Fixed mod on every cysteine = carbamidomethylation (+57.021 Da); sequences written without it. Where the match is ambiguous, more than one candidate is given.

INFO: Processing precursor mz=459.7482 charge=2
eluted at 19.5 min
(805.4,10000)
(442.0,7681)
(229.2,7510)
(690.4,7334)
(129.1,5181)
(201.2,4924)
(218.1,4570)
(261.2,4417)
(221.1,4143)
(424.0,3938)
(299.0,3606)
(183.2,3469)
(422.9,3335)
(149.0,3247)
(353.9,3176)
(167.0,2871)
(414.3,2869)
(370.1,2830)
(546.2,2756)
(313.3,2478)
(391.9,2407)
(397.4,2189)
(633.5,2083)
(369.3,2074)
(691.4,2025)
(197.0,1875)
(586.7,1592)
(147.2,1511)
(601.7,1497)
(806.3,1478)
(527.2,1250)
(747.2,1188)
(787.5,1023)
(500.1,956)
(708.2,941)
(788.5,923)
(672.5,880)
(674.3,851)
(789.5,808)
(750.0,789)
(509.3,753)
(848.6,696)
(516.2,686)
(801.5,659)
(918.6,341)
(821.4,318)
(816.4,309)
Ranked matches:
#1 LDGSATINK, confident
Modified residues: none; Molecular formula: C38H67N11O15; Mass error: +0.0 ppm; Matched intensity: 42%; Bond coverage: 6 of 8; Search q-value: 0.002; Protein match: Apolipoprotein B-100 (apoba, A0A8N7T7N7); Protein's organism: Danio rerio; Observed mass: 917.482 Da; Stretches of unproven order: A5-I7
Matched peaks: y1-H2O (129.1), y1 (147.2), a2 (201.2), b2 (229.2), y2 (261.2), b6-H2O (527.2), y5 (546.2), y6 (633.5), y7 (690.4), y7 isotope (691.4), y8-H2O (787.5), y8 (805.4), y8 isotope (806.3)

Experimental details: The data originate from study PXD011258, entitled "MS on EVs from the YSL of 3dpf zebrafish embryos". Derived from Danio rerio. Sample details: material: extracellular vesicles. Proteins were cut into peptides with trypsin. The mass spectrometer used was LTQ Orbitrap, with HCD as the fragmentation method. Expect fragment mass errors of up to 0.5 m/z.